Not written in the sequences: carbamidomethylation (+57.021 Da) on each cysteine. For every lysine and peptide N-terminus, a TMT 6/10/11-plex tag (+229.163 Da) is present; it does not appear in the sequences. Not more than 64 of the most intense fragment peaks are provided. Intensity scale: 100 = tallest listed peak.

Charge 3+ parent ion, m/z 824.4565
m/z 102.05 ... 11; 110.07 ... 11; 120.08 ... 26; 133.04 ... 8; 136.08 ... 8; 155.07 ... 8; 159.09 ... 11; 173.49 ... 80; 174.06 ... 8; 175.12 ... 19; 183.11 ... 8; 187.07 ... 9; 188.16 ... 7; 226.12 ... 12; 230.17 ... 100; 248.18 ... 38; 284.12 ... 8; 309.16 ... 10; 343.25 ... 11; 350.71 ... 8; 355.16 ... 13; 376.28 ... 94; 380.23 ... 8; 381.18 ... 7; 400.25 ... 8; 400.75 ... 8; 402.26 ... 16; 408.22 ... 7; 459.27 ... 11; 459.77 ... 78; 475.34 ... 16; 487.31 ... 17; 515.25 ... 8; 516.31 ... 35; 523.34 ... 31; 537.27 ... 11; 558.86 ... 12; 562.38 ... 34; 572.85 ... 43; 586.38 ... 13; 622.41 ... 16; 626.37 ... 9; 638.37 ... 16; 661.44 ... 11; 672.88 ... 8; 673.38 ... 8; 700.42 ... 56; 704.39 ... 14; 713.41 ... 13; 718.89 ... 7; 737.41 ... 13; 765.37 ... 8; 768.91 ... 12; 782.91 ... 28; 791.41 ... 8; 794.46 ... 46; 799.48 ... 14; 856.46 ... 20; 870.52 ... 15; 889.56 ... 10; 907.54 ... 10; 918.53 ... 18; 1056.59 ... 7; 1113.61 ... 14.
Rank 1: TKDDIIMCEIGDVFK (99%)
PTMs: only the fixed ones | Calculated mass: 2470.3420 Da | Share of listed intensity explained: 46% | Cleavages seen: 10 of 14 | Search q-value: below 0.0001
Fragment annotation: y1 = 376.28 | y2 = 523.34 | y3 = 622.41 | y5 = 794.46 | y6 = 907.54 | b3++ = 402.26 | b4 = 918.53 | b4++ = 459.77 | b5++ = 516.31 | b6++ = 572.85 | b7++ = 638.37 | b9++ = 782.91 | immonium E = 102.05 | immonium F = 120.08 | immonium C(cam) = 133.04 | intact tag = 230.17

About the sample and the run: Material from Sus scrofa domesticus was analysed. Recorded for this sample: strain: Large White; material: myocardial tissue. Cleaved with trypsin. Precursors were fragmented using HCD; instrument: Orbitrap Fusion.